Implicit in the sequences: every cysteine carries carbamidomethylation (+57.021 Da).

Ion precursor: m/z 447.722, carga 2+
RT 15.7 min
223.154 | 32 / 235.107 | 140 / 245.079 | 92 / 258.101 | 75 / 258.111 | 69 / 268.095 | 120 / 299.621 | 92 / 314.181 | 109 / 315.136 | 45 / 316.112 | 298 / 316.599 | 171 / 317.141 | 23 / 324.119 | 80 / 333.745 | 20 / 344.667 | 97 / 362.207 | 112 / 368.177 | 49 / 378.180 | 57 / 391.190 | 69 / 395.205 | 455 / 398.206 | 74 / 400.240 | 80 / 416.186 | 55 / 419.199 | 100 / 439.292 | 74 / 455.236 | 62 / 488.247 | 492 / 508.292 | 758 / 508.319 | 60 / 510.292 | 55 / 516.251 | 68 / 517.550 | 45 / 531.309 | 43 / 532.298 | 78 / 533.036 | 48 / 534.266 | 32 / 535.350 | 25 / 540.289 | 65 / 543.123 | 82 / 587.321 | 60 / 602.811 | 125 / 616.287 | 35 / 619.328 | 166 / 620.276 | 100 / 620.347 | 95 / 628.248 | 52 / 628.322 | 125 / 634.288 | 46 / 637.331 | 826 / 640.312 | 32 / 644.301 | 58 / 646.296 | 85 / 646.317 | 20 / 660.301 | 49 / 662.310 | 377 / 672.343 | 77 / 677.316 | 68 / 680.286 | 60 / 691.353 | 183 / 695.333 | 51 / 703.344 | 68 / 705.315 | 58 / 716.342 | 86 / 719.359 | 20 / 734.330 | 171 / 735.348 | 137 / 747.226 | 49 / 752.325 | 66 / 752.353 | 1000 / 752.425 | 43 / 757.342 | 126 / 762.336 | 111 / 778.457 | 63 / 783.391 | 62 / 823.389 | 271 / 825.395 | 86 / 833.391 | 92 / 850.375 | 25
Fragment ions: y3 at 395.205; y4 at 508.292; y5 at 637.331; y6 at 752.353; y7 at 823.389; b3 at 258.111; y3-NH3 at 378.180; y5-H2O at 619.328; int. ADE at 316.112
Proposed peptide: AADELGYR (firm, 99%)
PTMs: none
Elemental formula: C38H59N11O14
Theoretical neutral mass: 893.4243 Da
Cleavages seen: 5 of 7
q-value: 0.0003
Source protein: Homoserine dehydrogenase (hom, Q57CM2)
Residues: 240-247
Taxon: Brucella abortus
Observed mass: 893.429 Da

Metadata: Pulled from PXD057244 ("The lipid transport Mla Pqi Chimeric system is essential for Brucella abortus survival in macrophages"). Organism of origin: Brucella abortus. Sample details: material: cell lysate; extract: Strep-tag affinity pull-down of MpcA (MagStrep XT beads). Digestion was done with trypsin. Acquisition instrument: timsTOF Pro.